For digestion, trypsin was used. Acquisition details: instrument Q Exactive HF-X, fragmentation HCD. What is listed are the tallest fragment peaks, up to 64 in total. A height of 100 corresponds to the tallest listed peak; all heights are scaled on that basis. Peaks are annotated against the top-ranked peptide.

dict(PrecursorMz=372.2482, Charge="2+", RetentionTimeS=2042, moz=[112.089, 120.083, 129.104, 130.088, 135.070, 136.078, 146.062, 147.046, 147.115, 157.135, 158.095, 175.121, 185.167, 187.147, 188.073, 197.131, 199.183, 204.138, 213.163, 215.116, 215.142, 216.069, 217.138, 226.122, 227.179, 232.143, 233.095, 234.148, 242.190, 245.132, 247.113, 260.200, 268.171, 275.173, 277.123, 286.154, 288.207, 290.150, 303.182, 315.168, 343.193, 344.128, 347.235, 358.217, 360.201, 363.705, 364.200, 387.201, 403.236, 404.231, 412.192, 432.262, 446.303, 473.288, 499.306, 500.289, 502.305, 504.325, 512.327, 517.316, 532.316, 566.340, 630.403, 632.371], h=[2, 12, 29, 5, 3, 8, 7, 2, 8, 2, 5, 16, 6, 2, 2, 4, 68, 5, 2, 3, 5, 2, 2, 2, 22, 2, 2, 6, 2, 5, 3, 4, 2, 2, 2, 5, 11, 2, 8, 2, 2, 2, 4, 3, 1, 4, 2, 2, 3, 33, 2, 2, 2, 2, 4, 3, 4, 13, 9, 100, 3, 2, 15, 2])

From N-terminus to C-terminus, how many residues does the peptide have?
7 residues in total.

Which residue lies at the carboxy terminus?
It is arginine (R).

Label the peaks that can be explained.
imm(R-NH3)	112.09
y1-NH3	158.10
y1	175.12
internal-IT-CO	187.15
internal-IT-H2O	197.13
a2	199.18
y2-NH3	215.12
internal-IT	215.14
b2	227.18
y2	232.14
y3-NH3	286.15
y3	303.18
y4-NH3	387.20
y4	404.23
y5-H2O	499.31
y5-NH3	500.29
y5	517.32
y6	630.40

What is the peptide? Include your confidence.
* IIITAGR, 99%

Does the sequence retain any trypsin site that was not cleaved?
No, none.

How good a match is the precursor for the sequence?
The mass error is +15.7 ppm, as the calculated m/z is 372.2423.